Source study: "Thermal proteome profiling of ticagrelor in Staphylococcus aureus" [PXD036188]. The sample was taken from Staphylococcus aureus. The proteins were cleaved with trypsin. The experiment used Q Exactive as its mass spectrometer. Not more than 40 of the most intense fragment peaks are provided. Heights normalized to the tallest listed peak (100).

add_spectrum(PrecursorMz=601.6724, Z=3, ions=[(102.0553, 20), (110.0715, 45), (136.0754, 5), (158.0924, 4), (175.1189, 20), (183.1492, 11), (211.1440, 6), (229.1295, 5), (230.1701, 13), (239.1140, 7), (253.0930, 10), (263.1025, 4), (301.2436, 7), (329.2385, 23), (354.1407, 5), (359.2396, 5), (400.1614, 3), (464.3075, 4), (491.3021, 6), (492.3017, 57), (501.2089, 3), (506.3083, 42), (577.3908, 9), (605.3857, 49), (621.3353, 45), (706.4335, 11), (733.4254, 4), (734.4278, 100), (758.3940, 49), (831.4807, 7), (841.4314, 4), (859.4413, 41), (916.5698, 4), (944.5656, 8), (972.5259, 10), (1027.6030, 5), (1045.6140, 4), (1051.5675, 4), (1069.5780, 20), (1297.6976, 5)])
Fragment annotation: {"y1": 175.1189, "y3": 359.2396, "y4": 506.3083, "y5": 621.3353, "y6": 758.3940, "y7": 859.4413, "y8": 972.5259, "y9": 1069.5780, "b1": 329.2385, "b2": 492.3017, "b3": 605.3857, "b4": 734.4278, "b5": 831.4807, "b6": 944.5656, "b7": 1045.6140, "b9": 1297.6976, "y1-NH3": 158.0924, "y2-NH3": 229.1295, "y7-H2O": 841.4314, "y9-H2O": 1051.5675, "b7-H2O": 1027.6030, "a1": 301.2436, "a2": 464.3075, "a3": 577.3908, "a4": 706.4335, "a6": 916.5698, "internal PL-CO": 183.1492, "internal PL": 211.1440, "internal TH": 239.1140, "internal HD": 253.0930, "internal DF": 263.1025, "internal THD": 354.1407, "internal HDF": 400.1614, "internal THDF": 501.2089, "Imm-E": 102.0553, "Imm-H": 110.0715, "Imm-Y": 136.0754, "whole tag": 230.1701}
Proposed sequence: [TMT6plex]-VYIEPLTHDFIAR
Conf.: 0.99
Mods: a TMT 6/10/11-plex tag on the N-terminus
Monoisotopic mass: 1801.9930 Da
Mass error: +1.3 ppm
Intensity explained: 98%
Protein's organism: Staphylococcus aureus
Measured neutral mass: 1801.995 Da
Residues the ladder does not order: I11-A12